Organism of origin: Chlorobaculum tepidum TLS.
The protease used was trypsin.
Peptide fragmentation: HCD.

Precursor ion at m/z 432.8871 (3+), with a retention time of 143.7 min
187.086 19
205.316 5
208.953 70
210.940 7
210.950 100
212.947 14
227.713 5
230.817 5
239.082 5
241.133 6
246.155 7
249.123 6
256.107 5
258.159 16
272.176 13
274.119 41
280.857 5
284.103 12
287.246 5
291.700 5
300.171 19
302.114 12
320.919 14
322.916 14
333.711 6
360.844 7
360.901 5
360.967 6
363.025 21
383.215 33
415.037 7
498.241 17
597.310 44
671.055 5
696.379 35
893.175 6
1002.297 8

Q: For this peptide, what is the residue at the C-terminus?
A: Arginine, written R.

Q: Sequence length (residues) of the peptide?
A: A total of 10 residues.

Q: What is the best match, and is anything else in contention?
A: DWLWVVDHAR - 0.99

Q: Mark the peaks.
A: 246.155 y2; 274.119 a2; 284.103 b2-H2O; 302.114 b2; 383.215 y3; 498.241 y4; 597.310 y5; 696.379 y6

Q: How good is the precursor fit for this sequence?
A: Calc. m/z 432.8876, error -1.3 ppm.

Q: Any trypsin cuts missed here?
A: There are none.

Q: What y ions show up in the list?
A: y2, y3, y4, y5 and y6.